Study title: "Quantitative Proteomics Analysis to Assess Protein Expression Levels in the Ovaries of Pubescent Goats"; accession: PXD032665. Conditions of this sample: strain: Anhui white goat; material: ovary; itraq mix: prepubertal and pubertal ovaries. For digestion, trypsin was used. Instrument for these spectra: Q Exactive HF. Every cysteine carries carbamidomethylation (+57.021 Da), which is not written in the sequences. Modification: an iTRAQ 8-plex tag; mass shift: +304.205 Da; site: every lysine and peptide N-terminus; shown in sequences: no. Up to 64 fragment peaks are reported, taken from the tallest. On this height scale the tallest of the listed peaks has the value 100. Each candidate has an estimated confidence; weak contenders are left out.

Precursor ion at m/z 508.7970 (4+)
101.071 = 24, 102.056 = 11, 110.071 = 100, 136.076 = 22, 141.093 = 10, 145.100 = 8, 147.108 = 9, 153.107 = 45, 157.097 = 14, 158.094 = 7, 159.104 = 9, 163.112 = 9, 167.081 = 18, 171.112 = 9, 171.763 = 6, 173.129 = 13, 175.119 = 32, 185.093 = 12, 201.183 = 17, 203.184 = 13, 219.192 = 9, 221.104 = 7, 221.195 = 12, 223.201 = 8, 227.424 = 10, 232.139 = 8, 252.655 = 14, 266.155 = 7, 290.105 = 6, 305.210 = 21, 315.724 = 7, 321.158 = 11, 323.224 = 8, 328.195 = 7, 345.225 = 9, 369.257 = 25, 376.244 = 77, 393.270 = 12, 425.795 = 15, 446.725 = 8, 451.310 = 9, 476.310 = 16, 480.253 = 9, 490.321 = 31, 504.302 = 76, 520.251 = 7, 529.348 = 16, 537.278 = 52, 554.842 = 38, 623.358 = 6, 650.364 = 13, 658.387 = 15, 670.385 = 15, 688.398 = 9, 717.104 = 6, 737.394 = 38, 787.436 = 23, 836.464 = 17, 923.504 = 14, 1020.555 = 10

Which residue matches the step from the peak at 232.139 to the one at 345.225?
Gap: 113.086 | Match: leucine or isoleucine (L/I) | Residue mass: 113.084

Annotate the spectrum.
{"175.119": "y_1", "232.139": "y_2", "345.225": "y_3", "529.348": "y_5", "658.387": "y_6", "787.436": "y_7", "369.257": "b_1++", "425.795": "b_2++", "490.321": "b_3++", "554.842": "b_4++", "158.094": "y_1-NH3", "328.195": "y_3-NH3", "504.302": "prec-H2O++++", "102.056": "imm(E)", "110.071": "imm(H)", "305.210": "intact tag"}

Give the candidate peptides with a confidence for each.
KLEEHEEALLGR (prob. 99%)
Further peaks fit a co-eluting peptide: AQPSVSLGAAYR [z=3] - y_4 480.253, y_5 537.278, y_6 650.364, y_7 737.394, y_8 836.464